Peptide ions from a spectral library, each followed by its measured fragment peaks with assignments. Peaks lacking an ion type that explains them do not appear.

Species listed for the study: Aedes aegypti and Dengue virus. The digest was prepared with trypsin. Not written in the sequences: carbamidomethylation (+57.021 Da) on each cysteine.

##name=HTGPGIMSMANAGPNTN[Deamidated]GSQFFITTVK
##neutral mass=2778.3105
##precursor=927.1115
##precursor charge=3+
{1554.778, 25} y14
{1537.748, 15} y14-NH3
{1457.734, 20} y13
{1343.680, 45} y12
{1242.633, 95} y11
{1225.545, 100} b13
{1207.539, 25} b13-H2O
{1168.521, 73} b12
{1150.509, 25} b12-H2O
{1140.530, 17} a12
{1127.609, 62} y10
{1097.484, 53} b11
{1079.483, 16} b11-H2O
{1070.590, 31} y9
{965.433, 15} b10-H2O
{912.404, 38} b9
{855.498, 38} y7
{797.897, 16} y15-NH3 2+
{781.364, 41} b8
{777.891, 31} y14 2+
{769.379, 30} y14-NH3 2+
{768.889, 14} y14-H2O 2+
{763.357, 38} b8-H2O
{708.429, 43} y6
{694.331, 42} b7
{676.321, 14} b7-H2O
{584.766, 19} b12 2+
{563.293, 41} b6
{561.360, 41} y5
{545.278, 24} b6-H2O
{535.299, 14} a6
{448.276, 91} y4
{382.181, 21} b8-H2O 2+
{370.173, 15} int(GPNT)
{347.229, 28} y3
{313.150, 31} int(PNT)
{269.126, 19} int(GPN)
{246.180, 23} y2
{239.113, 52} b2
{226.118, 18} int(AGP)
{212.102, 50} int(PN)
Estimated confidence: 0.99